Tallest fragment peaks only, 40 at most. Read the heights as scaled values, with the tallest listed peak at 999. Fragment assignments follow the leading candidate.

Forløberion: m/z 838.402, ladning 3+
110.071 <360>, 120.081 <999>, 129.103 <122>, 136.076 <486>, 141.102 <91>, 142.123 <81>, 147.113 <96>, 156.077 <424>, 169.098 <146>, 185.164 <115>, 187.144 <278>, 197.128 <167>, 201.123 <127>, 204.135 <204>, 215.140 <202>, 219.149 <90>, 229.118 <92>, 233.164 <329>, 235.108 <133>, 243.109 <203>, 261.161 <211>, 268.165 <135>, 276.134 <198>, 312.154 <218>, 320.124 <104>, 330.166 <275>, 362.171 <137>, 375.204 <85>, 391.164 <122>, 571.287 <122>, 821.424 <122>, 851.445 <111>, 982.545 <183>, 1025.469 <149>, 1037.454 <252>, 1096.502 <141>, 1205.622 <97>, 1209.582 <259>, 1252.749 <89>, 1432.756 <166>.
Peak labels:
imm(F) 120.081
y1-H2O 129.103
y1 147.113
y2 204.135
a2 233.164
b2 261.161
internal-PAV 268.165
y8 1025.469
b9 1037.454
y9 1096.502
y10 1209.582
Likeliest peptide: FLDFEAAENPAVIANNFDW[Dioxidation]IGK
Match confidence: 35%
Precursor neutral mass: 2512.184 Da

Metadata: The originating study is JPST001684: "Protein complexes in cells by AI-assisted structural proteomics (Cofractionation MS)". Taxon: Bacillus subtilis subsp. subtilis str. 168. Sample details: strain: 168. Digestion: trypsin. These spectra were measured on Q Exactive.